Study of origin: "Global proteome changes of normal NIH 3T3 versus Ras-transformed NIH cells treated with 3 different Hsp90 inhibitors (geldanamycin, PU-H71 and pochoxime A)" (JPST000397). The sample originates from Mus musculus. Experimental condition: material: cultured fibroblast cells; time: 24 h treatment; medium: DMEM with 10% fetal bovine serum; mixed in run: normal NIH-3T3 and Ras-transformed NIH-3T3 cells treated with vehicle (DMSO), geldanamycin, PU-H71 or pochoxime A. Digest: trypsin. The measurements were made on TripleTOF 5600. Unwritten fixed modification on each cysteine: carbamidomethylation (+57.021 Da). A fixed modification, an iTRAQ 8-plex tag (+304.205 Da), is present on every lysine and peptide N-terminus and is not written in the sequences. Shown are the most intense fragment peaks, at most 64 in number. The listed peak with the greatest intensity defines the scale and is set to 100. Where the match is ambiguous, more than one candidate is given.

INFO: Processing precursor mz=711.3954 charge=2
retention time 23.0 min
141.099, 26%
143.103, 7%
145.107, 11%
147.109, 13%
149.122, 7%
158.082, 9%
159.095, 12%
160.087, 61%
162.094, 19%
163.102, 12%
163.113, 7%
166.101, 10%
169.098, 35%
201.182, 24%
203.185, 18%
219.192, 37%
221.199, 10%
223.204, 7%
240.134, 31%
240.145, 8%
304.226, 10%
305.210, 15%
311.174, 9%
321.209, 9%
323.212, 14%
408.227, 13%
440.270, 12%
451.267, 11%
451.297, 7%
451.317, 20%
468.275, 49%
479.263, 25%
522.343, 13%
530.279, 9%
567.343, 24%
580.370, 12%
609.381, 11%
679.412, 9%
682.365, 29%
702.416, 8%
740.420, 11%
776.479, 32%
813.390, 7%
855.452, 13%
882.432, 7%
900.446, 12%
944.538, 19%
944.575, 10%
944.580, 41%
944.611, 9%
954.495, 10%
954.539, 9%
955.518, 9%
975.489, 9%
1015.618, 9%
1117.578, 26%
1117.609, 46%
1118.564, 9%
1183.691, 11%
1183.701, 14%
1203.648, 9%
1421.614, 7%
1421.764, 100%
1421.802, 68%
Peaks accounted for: 451.317 [y1+ +K], 609.381 [y3+ +SA], 740.420 [y4+ +M], 855.452 [y5+ +D], 954.539 [y6+ +V], 468.275 [b1+ +Y], 567.343 [b2+ +V], 682.365 [b3+ +D], 900.446 [b5+ +MS], 882.432 [b5-H2O+], 305.210 [intact tag]
Suggested sequence: YVDMSAK 0.99
Modifications: only the fixed ones; Molecular formula: C49[13C]14H104N14[15N]2O18S; Monoisotopic mass: 1420.7846 Da; Mass error: -5.8 ppm; Bond coverage: 6 of 6; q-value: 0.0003; Protein match: ATP synthase peripheral stalk subunit OSCP, mitochondrial (Atp5po, Q9DB20); Residues: 193-199; Protein's organism: Mus musculus; Neutral mass: 1420.776 Da; Order taken from the database: none